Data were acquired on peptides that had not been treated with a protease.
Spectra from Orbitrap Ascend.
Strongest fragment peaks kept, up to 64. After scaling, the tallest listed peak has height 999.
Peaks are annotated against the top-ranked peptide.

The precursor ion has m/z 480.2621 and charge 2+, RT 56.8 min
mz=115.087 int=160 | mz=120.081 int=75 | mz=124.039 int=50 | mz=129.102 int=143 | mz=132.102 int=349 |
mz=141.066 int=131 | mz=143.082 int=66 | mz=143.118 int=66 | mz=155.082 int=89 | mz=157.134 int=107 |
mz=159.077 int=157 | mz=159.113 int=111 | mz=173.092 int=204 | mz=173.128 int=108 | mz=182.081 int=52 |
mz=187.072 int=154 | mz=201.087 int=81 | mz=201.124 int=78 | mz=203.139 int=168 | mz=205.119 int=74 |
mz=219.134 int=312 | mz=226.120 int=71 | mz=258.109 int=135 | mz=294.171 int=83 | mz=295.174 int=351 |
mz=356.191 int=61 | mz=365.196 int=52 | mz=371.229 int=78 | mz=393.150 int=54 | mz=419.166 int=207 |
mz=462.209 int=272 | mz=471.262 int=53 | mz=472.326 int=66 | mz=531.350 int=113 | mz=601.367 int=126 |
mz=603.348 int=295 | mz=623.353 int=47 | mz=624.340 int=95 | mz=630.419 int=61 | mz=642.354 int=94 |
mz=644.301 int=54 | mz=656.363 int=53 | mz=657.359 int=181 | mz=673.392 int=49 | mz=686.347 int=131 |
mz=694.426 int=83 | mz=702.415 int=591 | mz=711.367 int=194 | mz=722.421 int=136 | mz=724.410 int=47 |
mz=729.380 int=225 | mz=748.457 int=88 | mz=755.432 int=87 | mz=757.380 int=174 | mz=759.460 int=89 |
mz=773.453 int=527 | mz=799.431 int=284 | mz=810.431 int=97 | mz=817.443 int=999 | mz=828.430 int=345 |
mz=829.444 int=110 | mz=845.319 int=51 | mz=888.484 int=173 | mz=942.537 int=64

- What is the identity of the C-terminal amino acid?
  L/I, leucine or isoleucine.

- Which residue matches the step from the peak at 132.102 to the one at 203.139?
  Spacing 71.037 -> alanine (A), residue mass 71.037.

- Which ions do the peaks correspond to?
  132.102 y1 | 203.139 y2 | 472.326 y4 | 601.367 y5 | 702.415 y6 | 817.443 y7 | 888.484 y8 | 143.082 b2 | 258.109 b3 | 644.301 b6 | 757.380 b7 | 828.430 b8 | 799.431 y7-H2O | 115.087 a2 | 471.262 p-H2O^2

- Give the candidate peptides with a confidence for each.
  {"AADTERLAL": 0.99}

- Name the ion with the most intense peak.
  mz=817.443; ion=y7; description=the last 7 residues (DTERLAL), charge 1+

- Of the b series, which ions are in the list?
  b2, b3, b6, b7 and b8.

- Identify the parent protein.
  Cytoskeleton-associated protein 4 (CKAP4, Q07065), residues 341 to 349.